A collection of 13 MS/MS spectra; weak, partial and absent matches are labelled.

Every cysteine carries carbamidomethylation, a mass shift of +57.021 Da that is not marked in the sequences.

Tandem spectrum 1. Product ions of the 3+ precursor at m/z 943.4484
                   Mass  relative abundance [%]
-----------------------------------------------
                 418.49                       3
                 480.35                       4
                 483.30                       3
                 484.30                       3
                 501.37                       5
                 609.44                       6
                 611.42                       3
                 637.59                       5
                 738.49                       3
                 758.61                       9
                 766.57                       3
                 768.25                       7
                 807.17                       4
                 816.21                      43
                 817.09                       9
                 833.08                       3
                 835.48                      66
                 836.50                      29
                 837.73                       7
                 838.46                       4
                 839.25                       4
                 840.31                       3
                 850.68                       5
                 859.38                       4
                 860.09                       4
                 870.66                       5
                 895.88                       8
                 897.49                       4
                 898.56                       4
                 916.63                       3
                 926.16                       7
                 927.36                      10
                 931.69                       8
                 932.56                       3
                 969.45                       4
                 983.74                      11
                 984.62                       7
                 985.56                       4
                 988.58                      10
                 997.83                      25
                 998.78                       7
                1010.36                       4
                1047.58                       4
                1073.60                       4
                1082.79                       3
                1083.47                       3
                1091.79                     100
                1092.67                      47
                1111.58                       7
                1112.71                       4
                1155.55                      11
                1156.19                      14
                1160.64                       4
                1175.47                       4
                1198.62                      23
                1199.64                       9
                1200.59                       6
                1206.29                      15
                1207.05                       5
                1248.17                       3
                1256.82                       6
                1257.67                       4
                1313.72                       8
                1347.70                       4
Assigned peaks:
  1091.79 y(18) 2+
  835.48 y(7)
  816.21 b(15) 2+
  836.50 y(7) 13C
  997.83 b(18) 2+
  1198.62 y(10)
  1206.29 y(20) 2+
  1155.55 y(19) 2+
  988.58 b(18)-H2O 2+
  758.61 b(14) 2+
  1199.64 y(10) 13C
  895.88 y(23) 3+
  1313.72 y(11)
  1111.58 y(9)
  609.44 y(5)
  637.59 b(12) 2+
  480.35 y(4)
  1112.71 y(9) 13C
  1047.58 b(10)
  738.49 y(6)
Interpretation: SGGDTTKPFRPELEDSYLPEEYAAR
Probability correct: 0.99
Alternative assignments: none
Calculated monoisotopic mass: 2827.3301 Da
Share of listed intensity explained: 59%
Order not shown by the fragments: S1-G2, G3-T5, P8-R10, P11-E12, L13-E14, Y17-L18, Y22-R25

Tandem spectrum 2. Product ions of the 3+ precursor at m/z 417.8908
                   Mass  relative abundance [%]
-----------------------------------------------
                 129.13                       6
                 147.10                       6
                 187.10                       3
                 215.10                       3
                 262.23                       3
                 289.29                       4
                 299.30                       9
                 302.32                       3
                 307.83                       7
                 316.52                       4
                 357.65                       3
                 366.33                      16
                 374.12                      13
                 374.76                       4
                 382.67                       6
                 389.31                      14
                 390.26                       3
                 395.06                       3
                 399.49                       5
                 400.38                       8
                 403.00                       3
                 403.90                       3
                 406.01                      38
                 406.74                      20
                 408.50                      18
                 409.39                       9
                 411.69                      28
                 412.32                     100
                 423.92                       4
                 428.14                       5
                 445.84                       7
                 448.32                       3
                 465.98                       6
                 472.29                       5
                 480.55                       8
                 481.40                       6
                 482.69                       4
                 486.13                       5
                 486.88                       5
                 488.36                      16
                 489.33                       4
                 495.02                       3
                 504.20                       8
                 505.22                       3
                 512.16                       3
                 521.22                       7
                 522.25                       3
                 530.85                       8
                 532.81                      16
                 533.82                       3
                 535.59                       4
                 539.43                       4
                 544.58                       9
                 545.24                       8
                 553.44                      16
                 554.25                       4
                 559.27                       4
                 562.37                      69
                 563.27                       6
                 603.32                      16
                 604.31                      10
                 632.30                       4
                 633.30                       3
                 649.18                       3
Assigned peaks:
  412.32 parent-H2O 3+
  562.37 y(9) 2+
  406.01 b(3)
  603.32 y(5)
  488.36 y(4)
  366.33 y(6) 2+
  553.44 b(9) 2+ or y(9)-H2O 2+
  389.31 y(3)
  504.20 b(4)-NH3
  521.22 b(4)
  147.10 y(1)
  489.33 y(4) 13C
  505.22 b(4)-NH3 13C
  390.26 y(3) 13C
  522.25 b(4) 13C
Interpretation: KYNDKDVLEK
Probability correct: 0.99
Alternative assignments: none
Calculated monoisotopic mass: 1250.6507 Da
Share of listed intensity explained: 51%
Order not shown by the fragments: Y2-N3, L8-E9

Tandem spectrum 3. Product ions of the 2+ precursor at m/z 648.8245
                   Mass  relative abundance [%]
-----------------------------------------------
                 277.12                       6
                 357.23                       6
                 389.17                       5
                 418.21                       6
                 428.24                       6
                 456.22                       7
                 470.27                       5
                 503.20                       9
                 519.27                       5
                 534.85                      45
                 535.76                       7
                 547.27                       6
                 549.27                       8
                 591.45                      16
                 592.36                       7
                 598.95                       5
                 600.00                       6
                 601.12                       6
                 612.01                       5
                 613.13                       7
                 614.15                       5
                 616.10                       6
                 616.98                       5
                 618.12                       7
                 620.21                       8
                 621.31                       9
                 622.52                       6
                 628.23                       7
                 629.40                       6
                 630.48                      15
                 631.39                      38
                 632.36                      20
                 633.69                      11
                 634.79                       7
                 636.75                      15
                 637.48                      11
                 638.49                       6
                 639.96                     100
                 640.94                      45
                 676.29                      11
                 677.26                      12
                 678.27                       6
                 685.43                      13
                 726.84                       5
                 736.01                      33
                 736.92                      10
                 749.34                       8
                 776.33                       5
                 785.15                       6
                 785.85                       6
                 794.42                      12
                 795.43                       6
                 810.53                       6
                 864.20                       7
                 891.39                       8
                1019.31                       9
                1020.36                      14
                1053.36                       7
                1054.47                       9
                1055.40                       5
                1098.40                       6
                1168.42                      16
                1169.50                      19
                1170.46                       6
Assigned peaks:
  639.96 parent-H2O 2+
  631.39 y(6)
  632.36 y(6) 13C
  1168.42 y(11)
  794.42 y(7)
  503.20 b(5)
  891.39 y(8)-H2O
  1053.36 y(10)
  795.43 y(7) 13C
  776.33 y(7)-H2O
Interpretation: KDGSDYILNGSK
Probability correct: 0.90
Alternative assignments: none
Calculated monoisotopic mass: 1295.6357 Da
Share of listed intensity explained: 30%
Order not shown by the fragments: G3-D5, I7-K12

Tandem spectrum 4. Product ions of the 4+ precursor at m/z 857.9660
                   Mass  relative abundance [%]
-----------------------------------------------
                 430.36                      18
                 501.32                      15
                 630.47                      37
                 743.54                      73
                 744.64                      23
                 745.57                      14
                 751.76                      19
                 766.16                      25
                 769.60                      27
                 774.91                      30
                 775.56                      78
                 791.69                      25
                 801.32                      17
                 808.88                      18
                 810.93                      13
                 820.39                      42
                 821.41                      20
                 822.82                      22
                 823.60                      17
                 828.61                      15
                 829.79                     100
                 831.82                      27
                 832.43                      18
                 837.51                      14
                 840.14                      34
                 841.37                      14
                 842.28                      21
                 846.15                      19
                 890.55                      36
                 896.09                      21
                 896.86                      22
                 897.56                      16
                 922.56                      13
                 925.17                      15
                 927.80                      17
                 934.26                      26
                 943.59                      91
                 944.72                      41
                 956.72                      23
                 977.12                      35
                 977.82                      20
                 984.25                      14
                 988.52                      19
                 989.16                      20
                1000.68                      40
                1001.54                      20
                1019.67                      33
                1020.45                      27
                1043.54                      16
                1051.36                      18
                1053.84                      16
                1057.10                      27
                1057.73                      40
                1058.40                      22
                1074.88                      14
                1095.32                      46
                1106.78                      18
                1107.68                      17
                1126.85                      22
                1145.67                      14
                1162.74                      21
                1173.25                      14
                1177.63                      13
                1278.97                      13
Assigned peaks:
  829.79 b(21) 3+
  943.59 y(9)
  775.56 b(20) 3+
  743.54 y(7)
  1095.32 b(29) 3+
  944.72 y(9) 13C
  1000.68 b(26) 3+
  630.47 y(6)
  977.12 b(25) 3+
  744.64 y(7) 13C
  1126.85 b(19) 2+
  988.52 b(17) 2+
  430.36 y(4)
  1106.78 y(10)
  828.61 b(7)
  501.32 y(5)
  1145.67 b(10)-H2O
  1177.63 y(11)
Interpretation: MKDVLQITPHEIKDTLIEM(+15.99)AYSLIEAGLIK
Probability correct: 0.80
Alternative assignments: M(+15.99)KDVLQITPHEIKDTLIEMAYSLIEAGLIK (0.20)

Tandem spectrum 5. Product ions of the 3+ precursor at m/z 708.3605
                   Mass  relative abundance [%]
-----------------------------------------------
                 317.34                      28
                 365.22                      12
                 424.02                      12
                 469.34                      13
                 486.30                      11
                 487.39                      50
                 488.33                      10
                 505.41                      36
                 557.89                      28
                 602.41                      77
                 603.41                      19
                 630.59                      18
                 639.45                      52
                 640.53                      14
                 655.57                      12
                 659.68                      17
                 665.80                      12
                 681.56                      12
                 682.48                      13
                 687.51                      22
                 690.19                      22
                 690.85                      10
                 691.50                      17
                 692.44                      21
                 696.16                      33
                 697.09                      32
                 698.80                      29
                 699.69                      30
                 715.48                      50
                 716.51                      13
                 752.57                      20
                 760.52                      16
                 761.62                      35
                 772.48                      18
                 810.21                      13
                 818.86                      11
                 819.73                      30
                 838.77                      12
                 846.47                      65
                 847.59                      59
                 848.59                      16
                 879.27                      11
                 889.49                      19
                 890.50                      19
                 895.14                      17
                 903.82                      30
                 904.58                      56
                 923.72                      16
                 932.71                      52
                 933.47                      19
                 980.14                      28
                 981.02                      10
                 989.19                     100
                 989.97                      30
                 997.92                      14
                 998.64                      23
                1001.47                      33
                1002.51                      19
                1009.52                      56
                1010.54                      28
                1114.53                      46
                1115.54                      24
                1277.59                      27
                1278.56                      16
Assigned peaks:
  989.19 b(20) 2+
  602.41 y(6)
  846.47 y(8)
  1009.52 y(9)
  932.71 b(19) 2+
  639.45 b(13) 2+
  487.39 y(5)
  715.48 y(7)
  1114.53 b(12)
  505.41 y(9) 2+
  761.62 b(15) 2+
  1001.47 b(11)
  819.73 y(15) 2+
  317.34 y(3)
  1010.54 y(9) 13C
  980.14 b(20)-H2O 2+
  557.89 b(12) 2+
  1277.59 b(13)
  1115.54 b(12) 13C
  752.57 b(15)-H2O 2+
  1002.51 b(11) 13C
  603.41 y(6) 13C
  895.14 b(18)-H2O 2+
  1278.56 b(13) 13C
  997.92 y(19) 2+
  716.51 y(7) 13C
  469.34 y(5)-H2O
  486.30 b(6)
  818.86 b(16) 2+
  488.33 y(5) 13C
Interpretation: GASGNVATEDVLYMLDGLGIK
Probability correct: 0.90
Alternative assignments: none
Calculated monoisotopic mass: 2122.0616 Da
Share of listed intensity explained: 59%
Order not shown by the fragments: G1-A2, S3-V6, A7-V11, G17-L18

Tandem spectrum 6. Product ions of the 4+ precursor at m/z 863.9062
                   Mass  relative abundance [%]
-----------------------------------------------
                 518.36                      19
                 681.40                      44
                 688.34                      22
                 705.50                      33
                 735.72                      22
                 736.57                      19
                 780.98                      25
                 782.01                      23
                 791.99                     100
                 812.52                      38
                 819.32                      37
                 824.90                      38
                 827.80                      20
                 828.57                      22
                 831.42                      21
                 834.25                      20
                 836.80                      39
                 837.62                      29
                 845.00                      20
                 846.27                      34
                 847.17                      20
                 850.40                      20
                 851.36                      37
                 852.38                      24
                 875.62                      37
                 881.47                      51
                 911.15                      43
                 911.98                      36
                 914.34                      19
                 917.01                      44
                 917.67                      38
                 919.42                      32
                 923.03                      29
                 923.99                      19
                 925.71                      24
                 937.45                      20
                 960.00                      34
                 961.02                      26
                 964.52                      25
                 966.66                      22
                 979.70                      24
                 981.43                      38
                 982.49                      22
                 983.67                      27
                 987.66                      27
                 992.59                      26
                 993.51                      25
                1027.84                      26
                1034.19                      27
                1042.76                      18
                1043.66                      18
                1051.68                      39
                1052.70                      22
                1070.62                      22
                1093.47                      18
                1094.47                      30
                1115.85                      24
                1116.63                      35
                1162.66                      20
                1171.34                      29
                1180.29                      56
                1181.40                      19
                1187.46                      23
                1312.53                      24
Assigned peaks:
  1180.29 y(20) 2+
  681.40 y(5)
  917.01 y(23) 3+
  1051.68 y(18) 2+
  836.80 y(14) 2+
  824.90 y(21) 3+
  981.43 b(8)
  812.52 y(6)
  705.50 b(6)
  1094.47 b(9)
  923.03 y(16) 2+
  987.66 y(17) 2+
  964.52 b(8)-NH3
  688.34 b(6)-NH3
  982.49 b(8) 13C
  850.40 b(7)-H2O
  518.36 y(4)
Interpretation: INQMAFYILQEQETAMAAEKDNTMYTEIR
Probability correct: 0.90
Alternative assignments: none
Calculated monoisotopic mass: 3451.6098 Da
Share of listed intensity explained: 30%
Order not shown by the fragments: I1-F6, Y7-I8, Q10-E11, T14-A15, M16-T23, T26-R29

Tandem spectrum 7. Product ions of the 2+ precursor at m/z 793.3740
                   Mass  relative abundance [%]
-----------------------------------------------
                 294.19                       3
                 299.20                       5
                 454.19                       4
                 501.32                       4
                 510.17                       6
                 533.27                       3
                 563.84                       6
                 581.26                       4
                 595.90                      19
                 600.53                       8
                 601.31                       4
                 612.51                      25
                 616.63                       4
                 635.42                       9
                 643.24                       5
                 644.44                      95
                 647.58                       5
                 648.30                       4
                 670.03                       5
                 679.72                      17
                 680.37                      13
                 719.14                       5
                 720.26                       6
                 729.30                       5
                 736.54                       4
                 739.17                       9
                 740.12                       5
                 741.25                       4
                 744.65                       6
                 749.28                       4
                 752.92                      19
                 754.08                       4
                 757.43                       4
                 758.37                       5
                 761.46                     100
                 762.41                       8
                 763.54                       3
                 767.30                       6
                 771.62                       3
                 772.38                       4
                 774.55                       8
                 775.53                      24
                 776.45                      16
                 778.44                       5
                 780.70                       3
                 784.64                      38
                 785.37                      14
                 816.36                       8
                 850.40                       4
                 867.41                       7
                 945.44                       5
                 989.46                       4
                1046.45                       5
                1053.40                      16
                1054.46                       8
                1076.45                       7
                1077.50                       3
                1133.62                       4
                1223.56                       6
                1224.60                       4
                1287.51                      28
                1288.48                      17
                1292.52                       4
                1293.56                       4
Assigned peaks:
  644.44 y(11) 2+
  784.64 parent-H2O 2+
  1287.51 y(11)
  595.90 y(10) 2+
  679.72 y(12) 2+
  1288.48 y(11) 13C
  1053.40 y(9)
  635.42 y(11)-H2O 2+
  739.17 y(7)
  1054.46 y(9) 13C
  867.41 y(8)
  1076.45 b(10)
  510.17 y(4)
  299.20 b(3)
  740.12 y(7) 13C
  1292.52 b(12)
  1293.56 b(12) 13C
  850.40 y(8)-NH3
  581.26 y(5)
  294.19 y(2)
  1077.50 b(10) 13C
  533.27 b(5)
Interpretation: NLAPHWQSAASEM(+15.99)K
Probability correct: 0.99
Alternative assignments: none
Calculated monoisotopic mass: 1584.7355 Da
Share of listed intensity explained: 45%
Order not shown by the fragments: N1-L2, S8-A9, S11-E12, M13-K14

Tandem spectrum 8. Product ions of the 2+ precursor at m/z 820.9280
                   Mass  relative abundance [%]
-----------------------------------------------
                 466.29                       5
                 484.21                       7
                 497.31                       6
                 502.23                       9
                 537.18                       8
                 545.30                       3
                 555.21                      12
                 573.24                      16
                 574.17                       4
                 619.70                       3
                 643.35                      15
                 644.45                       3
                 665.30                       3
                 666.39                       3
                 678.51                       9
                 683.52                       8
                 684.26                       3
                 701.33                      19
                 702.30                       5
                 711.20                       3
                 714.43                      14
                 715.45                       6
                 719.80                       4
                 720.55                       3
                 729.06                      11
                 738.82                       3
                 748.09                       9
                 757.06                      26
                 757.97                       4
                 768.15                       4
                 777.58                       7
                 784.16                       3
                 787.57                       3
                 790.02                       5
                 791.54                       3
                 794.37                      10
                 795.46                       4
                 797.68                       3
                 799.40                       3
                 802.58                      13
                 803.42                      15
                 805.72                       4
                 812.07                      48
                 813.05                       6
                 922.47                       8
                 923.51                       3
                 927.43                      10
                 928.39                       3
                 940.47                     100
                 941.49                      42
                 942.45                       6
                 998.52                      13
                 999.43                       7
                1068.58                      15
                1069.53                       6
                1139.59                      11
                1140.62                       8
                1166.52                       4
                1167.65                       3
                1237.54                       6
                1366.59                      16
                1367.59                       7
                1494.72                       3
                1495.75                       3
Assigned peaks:
  940.47 y(9)
  812.07 parent-H2O 2+
  941.49 y(9) 13C
  701.33 b(7)
  1366.59 b(14)
  573.24 b(6)
  643.35 y(6)
  1068.58 y(10)
  714.43 y(7)
  998.52 b(10)
  555.21 b(6)-H2O
  729.06 y(14) 2+
  1139.59 y(11)
  927.43 b(9)
  748.09 b(15) 2+
  502.23 b(5)
  678.51 y(13) 2+
  1140.62 y(11) 13C
  922.47 y(9)-H2O
  777.58 y(15) 2+
  1367.59 b(14) 13C
  484.21 b(5)-H2O
  999.43 b(10) 13C
  1069.53 y(10) 13C
  1237.54 b(13)
  715.45 y(7) 13C
  702.30 b(7) 13C
  1166.52 b(12)
  574.17 b(6) 13C
  928.39 b(9) 13C
  1495.75 b(15) 13C
  1167.65 b(12) 13C
  1494.72 b(15)
  644.45 y(6) 13C
  545.30 a(6)
  684.26 b(7)-NH3
Interpretation: SPTSEAKPEAPAAEKK
Probability correct: 0.99
Alternative assignments: none
Calculated monoisotopic mass: 1639.8417 Da
Share of listed intensity explained: 74%
Order not shown by the fragments: S4-E5, P8-E9, P11-A12

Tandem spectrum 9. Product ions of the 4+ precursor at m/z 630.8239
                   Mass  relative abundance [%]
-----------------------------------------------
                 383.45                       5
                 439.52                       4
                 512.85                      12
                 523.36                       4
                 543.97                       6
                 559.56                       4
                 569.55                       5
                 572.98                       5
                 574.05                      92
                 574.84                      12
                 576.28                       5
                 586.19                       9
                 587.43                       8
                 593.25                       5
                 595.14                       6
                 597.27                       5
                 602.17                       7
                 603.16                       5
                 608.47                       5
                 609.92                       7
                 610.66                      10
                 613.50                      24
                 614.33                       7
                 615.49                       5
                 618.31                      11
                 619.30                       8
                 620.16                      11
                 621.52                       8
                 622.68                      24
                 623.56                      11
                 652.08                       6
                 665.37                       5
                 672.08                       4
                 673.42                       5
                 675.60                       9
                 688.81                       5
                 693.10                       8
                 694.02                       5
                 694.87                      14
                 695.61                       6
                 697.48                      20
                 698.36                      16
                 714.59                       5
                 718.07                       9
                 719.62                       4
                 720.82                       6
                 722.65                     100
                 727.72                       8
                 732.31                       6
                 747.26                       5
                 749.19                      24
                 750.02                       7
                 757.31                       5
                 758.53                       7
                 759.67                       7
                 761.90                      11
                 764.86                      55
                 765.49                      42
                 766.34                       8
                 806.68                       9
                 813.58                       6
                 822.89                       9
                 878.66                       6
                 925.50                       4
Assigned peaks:
  765.49 y(7) or b(14) 2+
  749.19 y(14) 2+
  675.60 y(13) 2+
  597.27 y(5)
  925.50 b(8)
Interpretation: VELAPWNDVFSPSSILPASFTSR
Probability correct: 0.90
Alternative assignments: none
Calculated monoisotopic mass: 2519.2696 Da
Share of listed intensity explained: 11%
Order not shown by the fragments: V1-D8, S11-A18, S19-R23

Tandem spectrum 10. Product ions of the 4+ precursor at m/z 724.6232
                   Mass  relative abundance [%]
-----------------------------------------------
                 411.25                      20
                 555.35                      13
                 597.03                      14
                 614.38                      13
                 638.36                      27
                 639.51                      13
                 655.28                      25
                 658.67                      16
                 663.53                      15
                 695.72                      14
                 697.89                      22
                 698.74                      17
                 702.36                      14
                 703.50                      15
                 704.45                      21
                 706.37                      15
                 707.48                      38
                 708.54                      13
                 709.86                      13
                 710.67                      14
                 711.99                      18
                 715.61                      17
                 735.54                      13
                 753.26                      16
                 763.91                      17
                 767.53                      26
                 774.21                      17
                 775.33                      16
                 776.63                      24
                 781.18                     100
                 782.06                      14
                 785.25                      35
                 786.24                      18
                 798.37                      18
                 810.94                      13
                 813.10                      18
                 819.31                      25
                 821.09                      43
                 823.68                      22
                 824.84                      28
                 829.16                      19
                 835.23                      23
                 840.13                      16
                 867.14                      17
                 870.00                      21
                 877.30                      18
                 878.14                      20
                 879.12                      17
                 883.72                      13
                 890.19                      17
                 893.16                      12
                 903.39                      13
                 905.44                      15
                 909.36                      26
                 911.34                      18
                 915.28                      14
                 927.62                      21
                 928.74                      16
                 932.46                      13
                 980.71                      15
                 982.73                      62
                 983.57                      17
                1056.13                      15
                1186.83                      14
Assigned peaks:
  982.73 y(17) 2+
  821.09 y(14) 2+
  785.25 b(15) 2+ or b(8)
  638.36 y(5)
  767.53 y(6) or b(8)-H2O
  835.23 b(16) 2+
  927.62 y(7)
  411.25 y(3)
  763.91 y(13) 2+
  928.74 y(7) 13C
  1056.13 y(18) 2+ or b(20)-H2O 2+
  1186.83 b(22) 2+
  932.46 b(9)
  555.35 b(6)
  639.51 y(5) 13C
Interpretation: AVSLALTEFPILNSIVDANCENITYK
Probability correct: 0.90
Alternative assignments: none
Calculated monoisotopic mass: 2894.4736 Da
Share of listed intensity explained: 28%
Order not shown by the fragments: A1-L6, T7-F9, P10-L12, S14-V16, D17-N19, C20-E21, T24-K26

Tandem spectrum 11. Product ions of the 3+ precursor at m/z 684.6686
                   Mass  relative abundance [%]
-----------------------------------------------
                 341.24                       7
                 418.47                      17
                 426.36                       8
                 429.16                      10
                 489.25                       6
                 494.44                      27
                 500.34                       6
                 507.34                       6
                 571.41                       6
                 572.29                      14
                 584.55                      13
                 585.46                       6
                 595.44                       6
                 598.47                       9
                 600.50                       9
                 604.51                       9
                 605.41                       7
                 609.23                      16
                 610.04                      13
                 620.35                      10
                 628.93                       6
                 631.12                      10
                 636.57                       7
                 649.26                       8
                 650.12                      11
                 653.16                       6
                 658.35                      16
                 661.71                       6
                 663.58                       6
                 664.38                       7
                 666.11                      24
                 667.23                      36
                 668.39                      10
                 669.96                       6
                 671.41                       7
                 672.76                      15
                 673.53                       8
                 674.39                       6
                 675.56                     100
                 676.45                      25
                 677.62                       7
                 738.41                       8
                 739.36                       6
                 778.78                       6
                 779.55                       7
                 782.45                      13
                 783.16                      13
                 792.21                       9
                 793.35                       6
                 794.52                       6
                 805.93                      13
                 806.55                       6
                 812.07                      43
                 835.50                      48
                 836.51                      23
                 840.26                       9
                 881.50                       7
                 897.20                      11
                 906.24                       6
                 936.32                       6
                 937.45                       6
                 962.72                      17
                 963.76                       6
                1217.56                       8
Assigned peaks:
  835.50 y(9)
  836.51 y(9) 13C
  418.47 y(9) 2+
  962.72 y(19) 2+
  609.23 b(11) 2+
  584.55 y(6)
  782.45 y(16) 2+
  897.20 y(18) 2+
  620.35 b(5)
  631.12 y(13) 2+
  792.21 b(7)
  598.47 y(18) 3+
  840.26 y(17) 2+
  600.50 b(11)-H2O 2+
  426.36 y(4)
  738.41 y(8)
  1217.56 b(11)
  664.38 y(7)-NH3
  341.24 y(7) 2+
  585.46 y(6) 13C
  489.25 b(4)
  793.35 b(7) 13C
Interpretation: KMNDMGDKPSLPGPSAPGPR
Probability correct: 0.99
Alternative assignments: none
Calculated monoisotopic mass: 2050.9928 Da
Share of listed intensity explained: 33%
Order not shown by the fragments: G6-D7, K8-L11, S15-A16, P17-R20

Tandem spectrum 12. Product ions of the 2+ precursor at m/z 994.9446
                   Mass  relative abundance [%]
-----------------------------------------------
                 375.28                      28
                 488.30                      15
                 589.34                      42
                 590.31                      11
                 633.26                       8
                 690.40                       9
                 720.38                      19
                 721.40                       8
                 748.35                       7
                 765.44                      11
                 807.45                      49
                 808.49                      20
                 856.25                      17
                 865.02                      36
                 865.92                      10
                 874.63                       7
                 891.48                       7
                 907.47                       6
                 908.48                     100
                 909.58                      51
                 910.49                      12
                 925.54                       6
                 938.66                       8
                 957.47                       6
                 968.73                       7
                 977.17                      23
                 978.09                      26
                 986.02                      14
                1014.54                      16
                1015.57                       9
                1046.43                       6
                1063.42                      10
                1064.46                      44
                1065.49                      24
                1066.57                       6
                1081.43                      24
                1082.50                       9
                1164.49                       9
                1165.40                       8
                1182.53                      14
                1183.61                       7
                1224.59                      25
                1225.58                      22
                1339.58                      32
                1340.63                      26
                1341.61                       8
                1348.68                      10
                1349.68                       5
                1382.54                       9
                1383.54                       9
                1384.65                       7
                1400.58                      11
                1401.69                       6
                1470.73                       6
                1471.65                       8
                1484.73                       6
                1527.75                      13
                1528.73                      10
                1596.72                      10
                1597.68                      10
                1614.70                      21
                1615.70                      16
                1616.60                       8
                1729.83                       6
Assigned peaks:
  908.48 y(8)
  909.58 y(8) 13C
  807.45 y(7)
  1064.46 y(10)
  589.34 y(5)
  865.02 y(16) 2+
  1339.58 y(12)
  375.28 y(3) or b(3)
  1340.63 y(12) 13C
  1224.59 y(11)
  1065.49 y(10) 13C
  1081.43 b(10)
  1225.58 y(11) 13C
  1614.70 y(15) or b(15)
  808.49 y(7) 13C
  720.38 y(6)
  488.30 y(4)
  1182.53 b(11)
  986.02 parent-H2O 2+
  1527.75 y(14)
  765.44 b(7)
  1400.58 b(13)
  590.31 y(5) 13C
  1528.73 y(14) 13C
  1063.42 b(10)-H2O
  1596.72 b(15)-H2O or y(15)-H2O
  1082.50 b(10) 13C
  1382.54 b(13)-H2O
  1164.49 b(11)-H2O
  721.40 y(6) 13C
  938.66 y(17) 2+
  633.26 b(6)-NH3
  891.48 y(8)-NH3
  748.35 b(7)-NH3
  1183.61 b(11) 13C
  1470.73 y(13)
  925.54 b(8)
  1484.73 b(14)-NH3
  1401.69 b(13) 13C
  907.47 b(8)-H2O
  1046.43 y(10)-H2O
Interpretation: LFNSGMDCGVTSMTINNK
Probability correct: 0.99
Alternative assignments: none
Calculated monoisotopic mass: 1987.8802 Da
Share of listed intensity explained: 76%
Order not shown by the fragments: N3-S4, G9-V10, I15-K18

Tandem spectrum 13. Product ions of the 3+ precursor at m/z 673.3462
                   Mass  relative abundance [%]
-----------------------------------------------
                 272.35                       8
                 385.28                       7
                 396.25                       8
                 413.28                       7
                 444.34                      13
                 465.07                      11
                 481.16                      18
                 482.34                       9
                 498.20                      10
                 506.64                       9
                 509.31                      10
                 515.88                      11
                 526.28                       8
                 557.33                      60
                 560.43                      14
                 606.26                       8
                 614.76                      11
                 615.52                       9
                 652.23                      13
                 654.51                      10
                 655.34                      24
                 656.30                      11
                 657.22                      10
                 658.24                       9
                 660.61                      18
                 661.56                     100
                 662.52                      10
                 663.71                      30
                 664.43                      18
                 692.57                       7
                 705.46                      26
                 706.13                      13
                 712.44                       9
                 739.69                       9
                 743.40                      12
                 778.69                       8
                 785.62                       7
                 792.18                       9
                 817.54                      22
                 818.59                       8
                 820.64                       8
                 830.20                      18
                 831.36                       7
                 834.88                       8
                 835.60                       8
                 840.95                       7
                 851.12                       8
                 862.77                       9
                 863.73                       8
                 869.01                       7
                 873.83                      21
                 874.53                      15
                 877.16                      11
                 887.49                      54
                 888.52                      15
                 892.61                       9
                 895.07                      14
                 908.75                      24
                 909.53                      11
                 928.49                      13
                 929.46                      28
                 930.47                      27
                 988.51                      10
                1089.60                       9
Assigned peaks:
  661.56 y(5)
  557.33 b(12)-H2O 2+
  887.49 y(7)
  929.46 b(10)
  817.54 b(16) 2+
  888.52 y(7) 13C
  444.34 y(7) 2+
  515.88 b(11) 2+
  614.76 b(13) 2+
  988.51 y(8)
  662.52 y(5) 13C
  1089.60 y(9)
  272.35 y(2)
  385.28 y(3)
Interpretation: M(+15.99)GAAAELGLVTTPEEFIPR
Probability correct: 0.90
Alternative assignments: none
Calculated monoisotopic mass: 2017.0190 Da
Share of listed intensity explained: 37%
Order not shown by the fragments: M1-V10, E15-F16, P18-R19

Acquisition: The origin of the sample is Magallana gigas. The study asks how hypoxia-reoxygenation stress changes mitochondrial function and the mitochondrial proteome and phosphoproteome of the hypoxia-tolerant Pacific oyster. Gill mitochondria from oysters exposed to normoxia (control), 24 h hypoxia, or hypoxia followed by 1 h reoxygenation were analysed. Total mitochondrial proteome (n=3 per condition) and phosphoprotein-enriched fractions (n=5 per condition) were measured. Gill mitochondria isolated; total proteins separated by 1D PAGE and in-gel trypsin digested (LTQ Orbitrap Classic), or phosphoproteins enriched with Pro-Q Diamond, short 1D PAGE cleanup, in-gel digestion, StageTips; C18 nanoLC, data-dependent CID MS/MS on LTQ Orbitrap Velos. Protease: trypsin. Fragment tolerance: 0.5 m/z.